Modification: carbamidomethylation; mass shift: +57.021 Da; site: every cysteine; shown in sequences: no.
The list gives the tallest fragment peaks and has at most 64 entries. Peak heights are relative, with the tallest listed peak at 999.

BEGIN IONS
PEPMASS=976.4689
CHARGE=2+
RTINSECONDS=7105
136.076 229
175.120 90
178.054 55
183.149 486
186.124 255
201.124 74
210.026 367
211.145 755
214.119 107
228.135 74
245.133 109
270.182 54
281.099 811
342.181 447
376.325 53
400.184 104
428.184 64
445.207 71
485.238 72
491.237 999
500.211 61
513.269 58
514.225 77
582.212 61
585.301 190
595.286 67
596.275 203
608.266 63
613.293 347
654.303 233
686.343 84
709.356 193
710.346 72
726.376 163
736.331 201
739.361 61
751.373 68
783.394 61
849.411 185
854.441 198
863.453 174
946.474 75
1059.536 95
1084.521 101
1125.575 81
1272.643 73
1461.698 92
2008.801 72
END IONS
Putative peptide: NVQDGVIGATSQQYPLMM
ID confidence: 0.99
Not ruled out: n/a
PTMs: none
Chemical formula: C83H134N22O28S2
Intensity explained: 73%
Cleavages seen: 10 of 17
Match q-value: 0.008
Cleavage: one end was not made by the enzyme
Order taken from the database: N1-V2, D4-G5, T10-Q13, P15-L16
Fragment assignments: {"136.076": "imm Y", "183.149": "int. PL-28", "186.124": "a2", "211.145": "int. PL", "214.119": "b2", "228.135": "int. VQ", "245.133": "int. LM", "270.182": "int. GVI", "281.099": "y2", "342.181": "b3", "400.184": "int. VQDG", "445.207": "int. TSQQ", "491.237": "y4", "514.225": "b5", "585.301": "a6", "595.286": "b6-18", "596.275": "b6-17", "613.293": "b6", "654.303": "y5", "709.356": "b7-17", "726.376": "b7", "783.394": "b8", "854.441": "b9", "1461.698": "b14"}

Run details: Protease used: trypsin. Run on Q Exactive.